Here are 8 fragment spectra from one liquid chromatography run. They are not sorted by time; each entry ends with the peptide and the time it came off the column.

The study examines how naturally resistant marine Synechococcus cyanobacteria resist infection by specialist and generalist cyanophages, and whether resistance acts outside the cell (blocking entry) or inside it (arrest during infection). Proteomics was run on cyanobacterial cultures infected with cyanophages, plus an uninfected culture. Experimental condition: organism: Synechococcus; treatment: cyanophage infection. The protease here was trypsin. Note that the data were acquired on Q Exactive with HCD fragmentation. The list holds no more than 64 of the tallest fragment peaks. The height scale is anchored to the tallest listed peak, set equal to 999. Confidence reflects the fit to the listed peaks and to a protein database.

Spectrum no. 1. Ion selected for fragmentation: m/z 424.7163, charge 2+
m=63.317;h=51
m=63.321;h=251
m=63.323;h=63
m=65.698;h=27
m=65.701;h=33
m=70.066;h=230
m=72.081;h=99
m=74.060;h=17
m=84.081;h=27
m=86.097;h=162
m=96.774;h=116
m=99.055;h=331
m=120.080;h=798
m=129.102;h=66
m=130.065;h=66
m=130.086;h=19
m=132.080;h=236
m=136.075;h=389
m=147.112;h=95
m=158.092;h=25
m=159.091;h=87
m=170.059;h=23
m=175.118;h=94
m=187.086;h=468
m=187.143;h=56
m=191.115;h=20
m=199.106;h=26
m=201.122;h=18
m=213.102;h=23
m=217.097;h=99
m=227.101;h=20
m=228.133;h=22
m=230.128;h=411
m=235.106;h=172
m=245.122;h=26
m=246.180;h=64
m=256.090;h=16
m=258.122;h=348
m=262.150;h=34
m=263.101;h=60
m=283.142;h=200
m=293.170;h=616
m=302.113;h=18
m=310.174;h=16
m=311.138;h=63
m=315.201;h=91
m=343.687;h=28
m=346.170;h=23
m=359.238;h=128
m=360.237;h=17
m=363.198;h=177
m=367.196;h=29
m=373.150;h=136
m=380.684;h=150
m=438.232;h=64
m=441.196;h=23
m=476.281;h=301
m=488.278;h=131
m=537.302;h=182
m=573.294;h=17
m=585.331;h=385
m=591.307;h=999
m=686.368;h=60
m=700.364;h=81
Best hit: AWDITSR - 99%
Annotation: 74.060 (Imm-T) | 86.097 (Imm-L/I) | 158.092 (y(1)-NH3) | 159.091 (Imm-W) | 175.118 (y(1)) | 230.128 (a(2)) | 245.122 (y(2)-NH3) | 258.122 (b(2)) | 262.150 (y(2)) | 346.170 (y(3)-NH3) | 363.198 (y(3)) | 373.150 (b(3)) | 380.684 (y(6)-NH3²⁺) | 476.281 (y(4)) | 573.294 (y(5)-H2O) | 591.307 (y(5))
Recorded at 112.4 min

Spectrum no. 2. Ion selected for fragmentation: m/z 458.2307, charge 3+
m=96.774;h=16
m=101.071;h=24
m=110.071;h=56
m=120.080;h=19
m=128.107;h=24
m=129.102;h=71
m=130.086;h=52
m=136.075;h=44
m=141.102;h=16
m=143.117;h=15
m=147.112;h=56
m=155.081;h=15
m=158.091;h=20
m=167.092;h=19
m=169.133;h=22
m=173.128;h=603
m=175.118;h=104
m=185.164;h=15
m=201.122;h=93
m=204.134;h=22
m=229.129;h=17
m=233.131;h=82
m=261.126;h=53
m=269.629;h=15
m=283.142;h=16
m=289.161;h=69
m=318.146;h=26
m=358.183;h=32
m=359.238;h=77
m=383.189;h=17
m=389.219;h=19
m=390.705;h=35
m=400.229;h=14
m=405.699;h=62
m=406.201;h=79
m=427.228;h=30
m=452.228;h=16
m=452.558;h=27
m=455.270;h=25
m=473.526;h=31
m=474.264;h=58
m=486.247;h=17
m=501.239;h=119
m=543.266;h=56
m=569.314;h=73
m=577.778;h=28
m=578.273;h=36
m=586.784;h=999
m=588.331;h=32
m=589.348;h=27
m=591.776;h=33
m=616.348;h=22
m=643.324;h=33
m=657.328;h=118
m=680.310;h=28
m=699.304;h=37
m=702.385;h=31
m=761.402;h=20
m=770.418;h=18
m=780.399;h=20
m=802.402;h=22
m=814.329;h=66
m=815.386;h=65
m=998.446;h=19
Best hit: SLSNRPEDDIAR - 99%
Annotation: 158.091 (y(1)-NH3) | 173.128 (a(2)) | 175.118 (y(1)) | 201.122 (b(2)) | 229.129 (y(2)-NH3) | 358.183 (internal SNR) | 359.238 (y(3)) | 452.228 (prec-H2O³⁺) | 452.558 (prec-NH3³⁺) | 474.264 (y(4)) | 486.247 (y(8)²⁺) | 543.266 (y(9)²⁺) | 577.778 (y(10)-H2O²⁺) | 578.273 (y(10)-NH3²⁺) | 586.784 (y(10)²⁺) | 643.324 (y(11)²⁺) | 815.386 (y(7))
Recorded at 80.8 min

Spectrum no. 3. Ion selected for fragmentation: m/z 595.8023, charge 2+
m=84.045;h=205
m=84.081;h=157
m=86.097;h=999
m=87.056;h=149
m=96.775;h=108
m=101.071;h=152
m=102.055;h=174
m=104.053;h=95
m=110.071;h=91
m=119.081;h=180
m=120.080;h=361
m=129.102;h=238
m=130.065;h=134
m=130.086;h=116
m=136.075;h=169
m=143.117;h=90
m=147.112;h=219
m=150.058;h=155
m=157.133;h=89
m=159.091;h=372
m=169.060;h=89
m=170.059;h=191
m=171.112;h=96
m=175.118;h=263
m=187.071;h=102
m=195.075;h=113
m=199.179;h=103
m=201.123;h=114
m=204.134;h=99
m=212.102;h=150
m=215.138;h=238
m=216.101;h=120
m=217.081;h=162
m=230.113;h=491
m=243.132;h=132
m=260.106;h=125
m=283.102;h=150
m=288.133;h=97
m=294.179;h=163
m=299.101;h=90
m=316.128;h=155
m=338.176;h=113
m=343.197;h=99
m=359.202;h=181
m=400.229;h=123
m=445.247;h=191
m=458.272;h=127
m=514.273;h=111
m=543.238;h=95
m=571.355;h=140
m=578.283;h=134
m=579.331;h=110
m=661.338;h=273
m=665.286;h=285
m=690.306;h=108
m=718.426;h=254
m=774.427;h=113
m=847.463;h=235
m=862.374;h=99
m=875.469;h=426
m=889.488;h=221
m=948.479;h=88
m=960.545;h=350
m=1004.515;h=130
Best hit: WETLFNPQR - 99%
Annotation: 84.045 (Imm-E-H2O) | 86.097 (Imm-L/I) | 87.056 (Imm-N) | 101.071 (Imm-Q) | 102.055 (Imm-E) | 120.080 (Imm-F) | 159.091 (Imm-W) | 175.118 (y(1)) | 288.133 (a(2)) | 316.128 (b(2)) | 400.229 (y(3)) | 514.273 (y(4)) | 661.338 (y(5)) | 774.427 (y(6)) | 875.469 (y(7)) | 1004.515 (y(8))
Probable second peptide in the scan: TQLEFIVPSR [z=2] - 230.113 (b(2)) | 343.197 (b(3)) | 359.202 (y(3)) | 458.272 (y(4)) | 571.355 (y(5)) | 718.426 (y(6)) | 847.463 (y(7)) | 960.545 (y(8))
Recorded at 160.8 min

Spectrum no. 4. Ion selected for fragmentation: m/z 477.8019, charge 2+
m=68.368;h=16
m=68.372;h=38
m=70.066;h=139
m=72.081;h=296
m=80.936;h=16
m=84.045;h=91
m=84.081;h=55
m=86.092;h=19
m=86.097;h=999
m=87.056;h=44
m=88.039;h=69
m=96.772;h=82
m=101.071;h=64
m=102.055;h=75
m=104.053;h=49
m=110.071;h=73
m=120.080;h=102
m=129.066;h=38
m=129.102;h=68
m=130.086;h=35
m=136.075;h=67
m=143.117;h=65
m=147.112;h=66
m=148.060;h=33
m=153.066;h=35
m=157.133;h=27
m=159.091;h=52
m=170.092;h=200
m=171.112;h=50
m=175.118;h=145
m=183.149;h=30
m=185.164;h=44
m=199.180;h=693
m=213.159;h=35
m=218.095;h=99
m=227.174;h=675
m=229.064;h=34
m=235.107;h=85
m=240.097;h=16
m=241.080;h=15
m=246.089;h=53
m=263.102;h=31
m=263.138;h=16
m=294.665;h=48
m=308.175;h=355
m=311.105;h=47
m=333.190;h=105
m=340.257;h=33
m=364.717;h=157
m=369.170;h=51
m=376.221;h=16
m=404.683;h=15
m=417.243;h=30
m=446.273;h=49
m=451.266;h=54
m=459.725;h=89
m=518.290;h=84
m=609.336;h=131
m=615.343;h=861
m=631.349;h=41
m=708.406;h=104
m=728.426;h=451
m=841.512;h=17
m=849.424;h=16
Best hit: LILPTLER - 99%
Annotation: 70.066 (Imm-P) | 84.045 (Imm-E-H2O) | 86.097 (Imm-L/I) | 102.055 (Imm-E) | 175.118 (y(1)) | 199.180 (a(2)) | 227.174 (b(2)) | 308.175 (y(5)²⁺) | 340.257 (b(3)) | 364.717 (y(6)²⁺) | 417.243 (y(3)) | 518.290 (y(4)) | 615.343 (y(5)) | 728.426 (y(6)) | 841.512 (y(7))
Recorded at 161.1 min

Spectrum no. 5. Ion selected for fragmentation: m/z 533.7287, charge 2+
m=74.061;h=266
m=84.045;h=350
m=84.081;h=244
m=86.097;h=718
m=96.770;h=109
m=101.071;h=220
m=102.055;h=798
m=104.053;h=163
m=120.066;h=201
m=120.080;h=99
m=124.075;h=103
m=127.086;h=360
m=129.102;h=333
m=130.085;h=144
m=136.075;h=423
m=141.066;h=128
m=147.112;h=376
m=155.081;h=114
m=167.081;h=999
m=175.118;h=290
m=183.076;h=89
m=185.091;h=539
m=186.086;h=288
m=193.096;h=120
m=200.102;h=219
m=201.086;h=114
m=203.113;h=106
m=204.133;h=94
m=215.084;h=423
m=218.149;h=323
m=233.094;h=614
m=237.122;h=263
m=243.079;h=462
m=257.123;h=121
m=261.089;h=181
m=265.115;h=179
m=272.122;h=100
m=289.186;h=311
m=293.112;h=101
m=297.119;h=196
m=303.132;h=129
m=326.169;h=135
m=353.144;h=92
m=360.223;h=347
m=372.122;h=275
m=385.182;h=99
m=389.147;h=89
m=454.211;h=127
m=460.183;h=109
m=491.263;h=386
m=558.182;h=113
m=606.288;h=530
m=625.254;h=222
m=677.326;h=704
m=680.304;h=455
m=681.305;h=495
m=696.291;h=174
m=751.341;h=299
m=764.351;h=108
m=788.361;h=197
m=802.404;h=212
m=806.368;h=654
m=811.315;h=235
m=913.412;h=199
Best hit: EMEADMAAAK - 99%
Annotation: 84.045 (Imm-E-H2O) | 84.081 (Imm-K-NH3) | 102.055 (a(1)) | 104.053 (Imm-M) | 129.102 (y(1)-H2O) | 130.085 (y(1)-NH3) | 147.112 (y(1)) | 218.149 (y(2)) | 233.094 (a(2)) | 243.079 (b(2)-H2O) | 261.089 (b(2)) | 289.186 (y(3)) | 360.223 (y(4)) | 372.122 (b(3)-H2O) | 389.147 (internal ADMA) | 491.263 (y(5)) | 558.182 (b(5)-H2O) | 606.288 (y(6)) | 677.326 (y(7)) | 788.361 (y(8)-H2O) | 806.368 (y(8))
Recorded at 78.5 min

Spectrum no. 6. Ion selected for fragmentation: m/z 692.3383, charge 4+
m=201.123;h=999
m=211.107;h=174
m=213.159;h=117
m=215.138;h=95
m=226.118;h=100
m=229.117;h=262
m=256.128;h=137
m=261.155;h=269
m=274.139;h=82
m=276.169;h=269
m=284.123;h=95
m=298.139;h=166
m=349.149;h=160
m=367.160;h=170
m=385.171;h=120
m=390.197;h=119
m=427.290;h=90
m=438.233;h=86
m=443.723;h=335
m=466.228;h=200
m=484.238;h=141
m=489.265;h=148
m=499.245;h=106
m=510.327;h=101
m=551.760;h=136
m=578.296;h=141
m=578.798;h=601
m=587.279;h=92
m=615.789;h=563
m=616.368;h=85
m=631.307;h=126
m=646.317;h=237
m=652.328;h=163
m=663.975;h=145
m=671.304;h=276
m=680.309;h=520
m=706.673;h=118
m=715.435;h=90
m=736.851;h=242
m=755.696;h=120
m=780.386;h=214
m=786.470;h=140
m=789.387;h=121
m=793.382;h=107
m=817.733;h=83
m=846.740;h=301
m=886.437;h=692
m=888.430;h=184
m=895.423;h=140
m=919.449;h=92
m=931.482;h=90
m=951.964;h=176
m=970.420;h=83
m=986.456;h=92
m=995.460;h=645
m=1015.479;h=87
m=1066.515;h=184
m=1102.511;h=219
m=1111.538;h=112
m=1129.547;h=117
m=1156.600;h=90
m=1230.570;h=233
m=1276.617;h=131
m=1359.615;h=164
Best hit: EVSSVFKPGESFIEGASEPHYVENK - 99%
Annotation: 201.123 (a(2)) | 211.107 (b(2)-H2O) | 229.117 (b(2)) | 256.128 (internal VSS-H2O) | 261.155 (y(2)) | 274.139 (internal VSS) | 276.169 (internal FK) | 284.123 (internal PGE) | 298.139 (b(3)-H2O) | 385.171 (b(4)-H2O) | 390.197 (y(3)) | 443.723 (y(7)²⁺) | 484.238 (b(5)-H2O) | 489.265 (y(4)) | 551.760 (y(9)²⁺) | 587.279 (y(10)²⁺) | 615.789 (y(11)²⁺) | 631.307 (b(6)-H2O) | 652.328 (y(5)) | 663.975 (y(18)³⁺) | 671.304 (y(12)-H2O²⁺) | 680.309 (y(12)²⁺) | 706.673 (y(19)³⁺) | 736.851 (y(13)²⁺) | 755.696 (y(20)³⁺) | 789.387 (y(6)) | 817.733 (y(22)³⁺) | 846.740 (y(23)³⁺) | 886.437 (y(7)) | 931.482 (b(9)) | 986.456 (y(18)-H2O²⁺) | 995.460 (y(18)²⁺) | 1015.479 (y(8)) | 1102.511 (y(9)) | 1129.547 (b(11)-H2O) | 1230.570 (y(11)) | 1276.617 (b(12)-H2O) | 1359.615 (y(12))
Recorded at 164.6 min

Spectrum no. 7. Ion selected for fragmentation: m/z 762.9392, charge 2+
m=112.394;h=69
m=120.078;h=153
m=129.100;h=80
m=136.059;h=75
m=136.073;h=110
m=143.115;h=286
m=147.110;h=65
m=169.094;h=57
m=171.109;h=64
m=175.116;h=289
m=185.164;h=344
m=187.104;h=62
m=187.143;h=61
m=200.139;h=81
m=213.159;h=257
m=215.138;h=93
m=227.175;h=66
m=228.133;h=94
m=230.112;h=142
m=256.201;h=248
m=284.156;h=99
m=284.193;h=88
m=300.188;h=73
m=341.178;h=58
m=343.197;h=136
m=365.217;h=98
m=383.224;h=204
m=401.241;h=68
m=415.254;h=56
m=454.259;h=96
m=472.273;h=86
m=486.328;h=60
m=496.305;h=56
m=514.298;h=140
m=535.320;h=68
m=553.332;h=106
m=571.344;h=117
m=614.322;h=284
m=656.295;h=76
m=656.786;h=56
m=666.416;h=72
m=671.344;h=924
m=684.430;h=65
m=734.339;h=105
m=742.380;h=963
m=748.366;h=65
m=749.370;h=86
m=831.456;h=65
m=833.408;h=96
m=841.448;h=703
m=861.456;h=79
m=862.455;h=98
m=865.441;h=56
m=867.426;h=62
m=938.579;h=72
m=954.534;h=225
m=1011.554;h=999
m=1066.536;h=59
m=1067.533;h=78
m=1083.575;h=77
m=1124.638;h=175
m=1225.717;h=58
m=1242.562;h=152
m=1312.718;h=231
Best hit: LVSTLGLVAGPGGIDR - 99%
Annotation: 175.116 (y(1)) | 185.164 (a(2)) | 187.143 (internal TL-CO) | 213.159 (b(2)) | 215.138 (internal TL) | 228.133 (internal VAG) | 300.188 (b(3)) | 383.224 (b(4)-H2O) | 401.241 (b(4)) | 553.332 (b(6)-H2O) | 571.344 (b(6)) | 614.322 (y(6)) | 666.416 (b(7)-H2O) | 671.344 (y(7)) | 684.430 (b(7)) | 742.380 (y(8)) | 841.448 (y(9)) | 954.534 (y(10)) | 1011.554 (y(11)) | 1124.638 (y(12)) | 1312.718 (y(14))
Recorded at 168.9 min

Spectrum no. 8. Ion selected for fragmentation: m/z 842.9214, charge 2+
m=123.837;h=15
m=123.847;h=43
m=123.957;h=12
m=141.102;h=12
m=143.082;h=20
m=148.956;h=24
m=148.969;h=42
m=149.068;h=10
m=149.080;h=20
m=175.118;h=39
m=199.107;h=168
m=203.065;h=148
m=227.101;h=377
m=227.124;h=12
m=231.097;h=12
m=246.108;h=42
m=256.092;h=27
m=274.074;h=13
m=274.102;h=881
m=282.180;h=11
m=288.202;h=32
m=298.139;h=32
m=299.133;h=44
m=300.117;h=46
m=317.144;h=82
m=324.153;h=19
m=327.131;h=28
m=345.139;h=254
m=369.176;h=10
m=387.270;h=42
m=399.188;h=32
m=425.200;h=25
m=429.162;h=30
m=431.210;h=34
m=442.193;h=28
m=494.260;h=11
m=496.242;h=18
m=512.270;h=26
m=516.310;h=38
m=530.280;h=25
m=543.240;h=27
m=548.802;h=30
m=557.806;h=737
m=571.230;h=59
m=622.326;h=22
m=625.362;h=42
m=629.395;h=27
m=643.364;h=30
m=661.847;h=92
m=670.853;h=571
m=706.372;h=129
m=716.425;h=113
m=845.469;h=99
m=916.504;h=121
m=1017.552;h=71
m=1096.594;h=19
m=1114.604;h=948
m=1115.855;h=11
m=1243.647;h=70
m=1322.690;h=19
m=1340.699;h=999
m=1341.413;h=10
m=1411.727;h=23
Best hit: SDAAPEPTAESLEVIR - 99%
Annotation: 143.082 (internal AA) | 175.118 (y(1)) | 199.107 (internal PT) | 203.065 (b(2)) | 227.101 (internal PE) | 246.108 (a(3)) | 256.092 (b(3)-H2O) | 274.102 (b(3)) | 288.202 (y(2)) | 298.139 (internal APE) | 317.144 (a(4)) | 324.153 (internal PEP) | 327.131 (b(4)-H2O) | 345.139 (b(4)) | 369.176 (internal AAPE) | 387.270 (y(3)) | 399.188 (internal EPTA) | 425.200 (internal PEPT) | 442.193 (b(5)) | 516.310 (y(4)) | 543.240 (a(6)) | 548.802 (y(10)-H2O²⁺) | 557.806 (y(10)²⁺) | 571.230 (b(6)) | 622.326 (y(11)²⁺) | 629.395 (y(5)) | 661.847 (y(12)-H2O²⁺) | 670.853 (y(12)²⁺) | 706.372 (y(13)²⁺) | 716.425 (y(6)) | 845.469 (y(7)) | 916.504 (y(8)) | 1017.552 (y(9)) | 1096.594 (y(10)-H2O) | 1114.604 (y(10)) | 1243.647 (y(11)) | 1322.690 (y(12)-H2O) | 1340.699 (y(12)) | 1411.727 (y(13))
Recorded at 148.6 min